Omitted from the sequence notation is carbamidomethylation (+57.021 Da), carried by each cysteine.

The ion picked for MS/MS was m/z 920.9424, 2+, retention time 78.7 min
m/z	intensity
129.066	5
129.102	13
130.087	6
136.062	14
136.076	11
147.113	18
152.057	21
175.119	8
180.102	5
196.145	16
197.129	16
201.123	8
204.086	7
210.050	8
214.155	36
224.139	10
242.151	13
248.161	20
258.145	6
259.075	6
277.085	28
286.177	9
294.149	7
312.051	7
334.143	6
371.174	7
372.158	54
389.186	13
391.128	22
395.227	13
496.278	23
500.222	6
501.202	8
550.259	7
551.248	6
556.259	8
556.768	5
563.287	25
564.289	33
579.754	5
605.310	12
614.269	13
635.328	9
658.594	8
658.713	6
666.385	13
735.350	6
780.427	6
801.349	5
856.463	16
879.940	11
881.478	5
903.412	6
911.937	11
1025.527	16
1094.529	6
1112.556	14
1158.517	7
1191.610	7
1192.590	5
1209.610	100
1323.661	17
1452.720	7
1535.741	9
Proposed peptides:
1) QIM[Oxidation]ENPSGSTNGLTFTK: 99%
PTMs: oxidation on M3; Formula: C77H125N21O29S; Monoisotopic mass: 1839.8673 Da; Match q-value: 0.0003; Protein: ER membrane protein complex subunit 1 (emc-1, H2L0C0); Protein positions: 74-90; Taxon: Caenorhabditis elegans
Annotation: 129.102 -> y1-H2O | 130.087 -> y1-NH3 | 147.113 -> y1 | 214.155 -> a2 | 224.139 -> b2-H2O | 242.151 -> b2 | 248.161 -> y2 | 259.075 -> M[Oxidation]E-H2O internal | 277.085 -> M[Oxidation]E internal | 371.174 -> b3-H2O | 372.158 -> b3-NH3 | 389.186 -> b3 | 391.128 -> M[Oxidation]EN internal | 395.227 -> y3 | 496.278 -> y4 | 500.222 -> b4-H2O | 501.202 -> b4-NH3 | 605.310 -> y12^2+ | 614.269 -> b5-H2O | 666.385 -> y6 | 780.427 -> y7 | 881.478 -> y8 | 911.937 -> prec-H2O^2+ | 1025.527 -> y10 | 1112.556 -> y11 | 1191.610 -> y12-H2O | 1192.590 -> y12-NH3 | 1209.610 -> y12 | 1323.661 -> y13 | 1452.720 -> y14 | 1535.741 -> y15-CH4SO

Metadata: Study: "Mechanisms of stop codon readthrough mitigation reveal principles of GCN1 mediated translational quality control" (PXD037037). The study's record names Caenorhabditis elegans and Homo sapiens. The proteins had been digested by trypsin. Data were collected with HCD fragmentation on Q Exactive HF.